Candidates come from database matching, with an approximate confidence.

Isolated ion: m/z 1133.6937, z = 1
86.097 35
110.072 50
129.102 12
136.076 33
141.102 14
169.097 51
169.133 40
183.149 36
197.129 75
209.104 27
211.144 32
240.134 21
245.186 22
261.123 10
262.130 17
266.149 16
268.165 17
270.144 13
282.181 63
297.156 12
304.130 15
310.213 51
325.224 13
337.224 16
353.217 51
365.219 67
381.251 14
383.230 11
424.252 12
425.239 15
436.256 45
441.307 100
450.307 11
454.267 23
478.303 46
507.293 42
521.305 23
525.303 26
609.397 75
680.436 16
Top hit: TAPIAAPAPVLL 99%
Modifications: none
Monoisotopic mass: 1132.6856 Da
Precursor mass error: +0.7 ppm
Bonds covered: 6 of 11
Neutral mass: 1132.686 Da
Stretches of unproven order: T1-P3, P7-A8, P9-V10
Fragment ions: 245.186 y2 | 441.307 y4 | 609.397 y6 | 680.436 y7 | 270.144 b3 | 383.230 b4 | 454.267 b5 | 525.303 b6 | 507.293 b6-H2O | 240.134 internal AAP | 266.149 internal PAP | 268.165 internal APV | 282.181 internal API | 310.213 internal PVL | 353.217 internal APIA | 365.219 internal PAPV | 381.251 internal APVL | 478.303 internal PAPVL | 521.305 internal PIAAPA | 86.097 imm. L/I

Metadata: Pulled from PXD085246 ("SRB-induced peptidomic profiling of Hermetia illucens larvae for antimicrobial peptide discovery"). The biological source of the sample is Hermetia illucens. Sample conditions: material: whole larvae; time: fifth-instar larvae, 24 h after challenge; treatment: untreated control; extract: 8 M urea lysate, ultrafiltration filtrate (peptides). Protease treatment was omitted before the peptides were measured. These are HCD spectra acquired on Q Exactive HF-X.